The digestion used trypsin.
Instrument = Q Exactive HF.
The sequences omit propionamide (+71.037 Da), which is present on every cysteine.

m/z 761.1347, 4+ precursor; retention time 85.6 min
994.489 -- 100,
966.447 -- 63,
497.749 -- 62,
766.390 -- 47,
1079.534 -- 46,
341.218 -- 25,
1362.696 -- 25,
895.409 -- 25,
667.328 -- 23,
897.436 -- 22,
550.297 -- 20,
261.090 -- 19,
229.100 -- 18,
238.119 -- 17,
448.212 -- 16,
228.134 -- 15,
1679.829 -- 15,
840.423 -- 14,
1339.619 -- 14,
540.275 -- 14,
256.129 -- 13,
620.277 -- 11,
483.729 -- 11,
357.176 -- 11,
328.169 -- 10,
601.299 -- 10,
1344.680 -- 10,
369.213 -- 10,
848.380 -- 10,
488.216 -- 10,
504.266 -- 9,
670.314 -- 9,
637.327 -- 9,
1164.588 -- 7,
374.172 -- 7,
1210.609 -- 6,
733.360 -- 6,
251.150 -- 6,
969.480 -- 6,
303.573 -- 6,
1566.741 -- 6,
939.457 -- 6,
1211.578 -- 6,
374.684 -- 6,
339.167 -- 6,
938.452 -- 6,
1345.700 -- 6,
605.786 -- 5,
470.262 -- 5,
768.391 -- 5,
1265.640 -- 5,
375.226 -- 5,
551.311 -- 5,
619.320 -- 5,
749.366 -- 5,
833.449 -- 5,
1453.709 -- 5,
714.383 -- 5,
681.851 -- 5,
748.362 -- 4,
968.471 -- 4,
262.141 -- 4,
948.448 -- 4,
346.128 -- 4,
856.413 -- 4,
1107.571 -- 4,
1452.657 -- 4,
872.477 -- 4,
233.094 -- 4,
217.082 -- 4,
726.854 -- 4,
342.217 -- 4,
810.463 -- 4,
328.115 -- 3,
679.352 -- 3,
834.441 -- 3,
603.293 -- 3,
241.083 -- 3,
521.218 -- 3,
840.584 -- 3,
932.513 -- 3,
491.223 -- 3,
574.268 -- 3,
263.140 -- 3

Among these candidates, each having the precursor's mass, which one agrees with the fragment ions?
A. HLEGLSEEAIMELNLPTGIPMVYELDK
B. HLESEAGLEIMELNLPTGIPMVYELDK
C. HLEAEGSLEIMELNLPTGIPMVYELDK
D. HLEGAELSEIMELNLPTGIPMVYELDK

Chosen: A (HLEGLSEEAIMELNLPTGIPMVYELDK).

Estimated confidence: almost certain
Annotation: 262.141 [y2]; 375.226 [y3]; 504.266 [y4]; 667.328 [y5]; 766.390 [y6]; 897.436 [y7]; 994.489 [y8]; 497.749 [y8^2+]; 1107.571 [y9]; 1164.588 [y10]; 1265.640 [y11]; 1362.696 [y12]; 681.851 [y12^2+]; 251.150 [b2]; 550.297 [b5]; 637.327 [b6]; 895.409 [b8]; 448.212 [b8^2+]; 966.447 [b9]; 483.729 [b9^2+]; 1079.534 [b10]; 540.275 [b10^2+]; 605.786 [b11^2+]; 1339.619 [b12]; 670.314 [b12^2+]; 726.854 [b13^2+]; 1566.741 [b14]; 1679.829 [b15]; 840.423 [b15^2+]; 939.457 [b17^2+]; 749.366 [y6-NH3]; 1344.680 [y12-H2O]; 619.320 [b6-H2O]; 748.362 [b7-H2O]; 374.684 [b7-H2O^2+]; 948.448 [b9-H2O]; 938.452 [a9]; 217.082 [SE internal]; 228.134 [LN internal]; 229.100 [PM internal]; 233.094 [ME-CO internal]; 238.119 [PTG-H2O internal]; 256.129 [PTG internal]; 261.090 [ME internal]; 263.140 [VY internal]; 328.169 [PMV internal]; 339.167 [ELN-H2O internal]; 341.218 [LNL internal]; 357.176 [ELN internal]; 369.213 [LPTG internal]; 374.172 [IME internal]; 470.262 [ELNL internal]; 488.216 [MELN internal]; 620.277 [PMVYE internal]; 733.360 [PMVYEL internal]